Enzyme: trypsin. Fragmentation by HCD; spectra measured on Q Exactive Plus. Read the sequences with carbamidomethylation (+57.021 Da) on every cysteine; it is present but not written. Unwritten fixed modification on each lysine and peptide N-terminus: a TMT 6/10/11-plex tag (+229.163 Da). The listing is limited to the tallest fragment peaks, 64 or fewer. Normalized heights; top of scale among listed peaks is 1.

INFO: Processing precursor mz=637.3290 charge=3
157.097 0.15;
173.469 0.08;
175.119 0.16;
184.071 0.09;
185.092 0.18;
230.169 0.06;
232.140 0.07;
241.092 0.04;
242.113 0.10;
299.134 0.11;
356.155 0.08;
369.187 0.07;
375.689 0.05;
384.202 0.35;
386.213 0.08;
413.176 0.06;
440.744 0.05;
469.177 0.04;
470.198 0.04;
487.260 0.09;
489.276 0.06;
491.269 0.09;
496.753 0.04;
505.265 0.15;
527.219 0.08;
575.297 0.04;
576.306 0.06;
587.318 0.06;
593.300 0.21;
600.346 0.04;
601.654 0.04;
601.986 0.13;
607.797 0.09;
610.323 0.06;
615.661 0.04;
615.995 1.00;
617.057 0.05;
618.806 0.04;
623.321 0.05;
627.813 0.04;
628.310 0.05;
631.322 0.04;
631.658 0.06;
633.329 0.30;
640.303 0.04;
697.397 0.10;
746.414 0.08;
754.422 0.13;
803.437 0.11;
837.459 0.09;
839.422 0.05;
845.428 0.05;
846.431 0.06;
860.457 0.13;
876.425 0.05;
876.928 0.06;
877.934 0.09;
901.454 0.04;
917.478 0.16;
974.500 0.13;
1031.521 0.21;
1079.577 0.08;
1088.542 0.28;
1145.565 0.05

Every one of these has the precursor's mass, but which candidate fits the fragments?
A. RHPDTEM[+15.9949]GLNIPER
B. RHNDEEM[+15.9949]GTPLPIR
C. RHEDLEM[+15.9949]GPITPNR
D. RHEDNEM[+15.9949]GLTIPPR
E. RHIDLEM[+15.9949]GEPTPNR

RHEDLEM[+15.9949]GPITPNR, choice C. In terms of matched b and y ions, the counts are 1 for A, 1 for B, 10 for C, 2 for D and 3 for E.

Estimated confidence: 99%
Annotated peaks: p-CH4SO³⁺ 615.995; b4²⁺ 384.202; y1 175.119; b6²⁺ 505.265; y7 754.422; y6 697.397; y4 487.260; y8-CH4SO 837.459; y10-CH4SO 1079.577; y3 386.213; y3-NH3 369.187; p-NH3³⁺ 631.658; cleaved tag 230.169; b4-NH3²⁺ 375.689; b5²⁺ 440.744; b6-NH3²⁺ 496.753; y8 901.454; p-H2O³⁺ 631.322; y5 600.346